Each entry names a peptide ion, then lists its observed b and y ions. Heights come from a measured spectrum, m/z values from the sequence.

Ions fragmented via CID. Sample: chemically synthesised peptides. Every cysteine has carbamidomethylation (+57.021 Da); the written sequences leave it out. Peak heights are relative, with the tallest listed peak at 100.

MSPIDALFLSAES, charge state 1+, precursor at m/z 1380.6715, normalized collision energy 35
```text
544.24   4 "b(5)+"
615.28   3 "b(6)+"
653.31   5 "y(6)+"
728.36   10 "b(7)+"
766.40   5 "y(7)+"
837.44   2 "y(8)+"
875.43   27 "b(8)+"
952.46   3 "y(9)+"
988.52   43 "b(9)+"
1065.55   1 "y(10)+"
1075.55   22 "b(10)+"
1146.59   40 "b(11)+"
1162.60   13 "y(11)+"
1275.63   100 "b(12)+"
```

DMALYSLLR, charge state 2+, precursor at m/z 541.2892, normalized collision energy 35
```text
175.12   3 "y(1)+"
247.07   23 "b(2)+"
288.20   13 "y(2)+"
318.11   44 "b(3)+"
401.29   9 "y(3)+"
418.26   3 "y(7)++"
431.20   44 "b(4)+"
488.32   36 "y(4)+"
594.26   21 "b(5)+"
651.38   100 "y(5)+"
681.29   5 "b(6)+"
764.47   35 "y(6)+"
794.38   6 "b(7)+"
835.50   47 "y(7)+"
907.46   7 "b(8)+"
```

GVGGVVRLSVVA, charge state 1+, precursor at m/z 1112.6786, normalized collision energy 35
```text
370.21   4 "b(5)+"
469.28   5 "b(6)+"
625.38   36 "b(7)+"
644.41   4 "y(6)+"
738.46   8 "b(8)+"
743.48   4 "y(7)+"
825.49   10 "b(9)+"
842.55   4 "y(8)+"
899.57   8 "y(9)+"
924.56   28 "b(10)+"
956.59   12 "y(10)+"
1023.63   100 "b(11)+"
1055.66   6 "y(11)+"
```

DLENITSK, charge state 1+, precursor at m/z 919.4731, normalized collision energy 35
```text
335.19   40 "y(3)+"
358.16   6 "b(3)+"
448.28   22 "y(4)+"
472.20   46 "b(4)+"
562.32   84 "y(5)+"
585.29   57 "b(5)+"
686.34   36 "b(6)+"
691.36   41 "y(6)+"
773.37   34 "b(7)+"
804.45   100 "y(7)+"
```

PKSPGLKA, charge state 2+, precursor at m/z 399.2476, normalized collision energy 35
```text
218.15   12 "y(2)+"
226.15   53 "b(2)+"
243.16   11 "y(5)++"
286.67   2 "y(6)++"
290.68   2 "b(6)++"
313.19   17 "b(3)+"
331.23   2 "y(3)+"
350.72   8 "y(7)++"
354.72   98 "b(7)++"
388.26   4 "y(4)+"
467.26   1 "b(5)+"
485.31   37 "y(5)+"
572.34   100 "y(6)+"
580.35   28 "b(6)+"
700.44   10 "y(7)+"
```

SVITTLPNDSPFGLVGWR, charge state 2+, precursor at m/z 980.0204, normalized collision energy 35
```text
418.22   9 "y(3)+"
502.29   2 "b(5)+"
517.29   4 "y(4)+"
615.37   10 "b(6)+"
630.37   2 "y(5)+"
672.84   5 "y(12)++"
687.39   3 "y(6)+"
729.38   6 "y(13)++"
830.43   10 "y(15)++"
834.46   1 "y(7)+"
886.97   8 "y(16)++"
931.51   12 "y(8)+"
936.50   4 "y(17)++"
941.49   4 "b(9)+"
1018.55   9 "y(9)+"
1028.53   3 "b(10)+"
1133.57   2 "y(10)+"
1247.62   2 "y(11)+"
1344.67   100 "y(12)+"
1442.75   3 "b(14)+"
1457.75   9 "y(13)+"
1541.82   9 "b(15)+"
1558.80   3 "y(14)+"
1659.85   1 "y(15)+"
1784.92   4 "b(17)+"
```

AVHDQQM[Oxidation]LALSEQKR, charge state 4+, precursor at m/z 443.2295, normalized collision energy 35
```text
171.11   1 "b(2)+"
175.12   1 "y(1)+"
216.14   6 "y(3)++"
254.15   4 "y(6)+++"
276.13   6 "b(5)++"
308.17   4 "b(3)+"
315.52   5 "y(8)+++"
324.18   9 "y(5)++"
340.16   16 "b(6)++"
364.53   34 "y(9)+++"
380.72   44 "y(6)++"
407.22   16 "y(10)+++"
413.68   30 "b(7)++"
416.24   84 "y(7)++"
423.20   81 "b(4)+"
431.27   18 "y(3)+"
449.91   8 "y(11)+++"
470.22   14 "b(8)++"
472.78   100 "y(8)++"
488.25   2 "y(12)+++"
505.74   6 "b(9)++"
533.94   21 "y(13)+++"
546.30   94 "y(9)++"
551.26   19 "b(5)+"
560.32   2 "y(4)+"
562.28   4 "b(10)++"
566.96   5 "y(14)+++"
610.33   5 "y(10)++"
647.35   6 "y(5)+"
679.32   10 "b(6)+"
760.43   2 "y(6)+"
826.35   5 "b(7)+"
```

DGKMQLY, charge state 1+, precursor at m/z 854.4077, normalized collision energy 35
```text
301.15   3 "b(3)+"
423.22   2 "y(3)+"
432.19   11 "b(4)+"
554.26   3 "y(4)+"
560.25   21 "b(5)+"
673.33   100 "b(6)+"
682.36   5 "y(5)+"
739.38   17 "y(6)+"
```

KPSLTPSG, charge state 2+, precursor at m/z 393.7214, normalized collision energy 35
```text
163.07   2 "y(2)+"
226.15   9 "b(2)+"
260.12   87 "y(3)+"
312.69   6 "b(6)++"
313.19   2 "b(3)+"
356.21   68 "b(7)++"
361.17   47 "y(4)+"
426.27   48 "b(4)+"
527.32   100 "b(5)+"
561.29   3 "y(6)+"
624.37   2 "b(6)+"
658.34   2 "y(7)+"
711.40   11 "b(7)+"
```

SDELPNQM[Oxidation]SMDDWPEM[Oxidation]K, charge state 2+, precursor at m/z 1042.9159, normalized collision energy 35
```text
332.11   1 "b(3)+"
445.19   2 "b(4)+"
520.24   23 "y(4)+"
706.32   18 "y(5)+"
715.28   1 "y(11)++"
784.35   2 "b(7)+"
821.35   100 "y(6)+"
877.37   18 "y(14)++"
931.38   3 "b(8)+"
936.38   7 "y(7)+"
941.89   1 "y(15)++"
999.40   2 "y(16)++"
1067.42   2 "y(8)+"
1149.46   2 "b(10)+"
1154.45   8 "y(9)+"
1264.48   3 "b(11)+"
1301.48   5 "y(10)+"
1379.51   10 "b(12)+"
1429.54   1 "y(11)+"
1543.59   2 "y(12)+"
1565.59   19 "b(13)+"
1640.64   14 "y(13)+"
```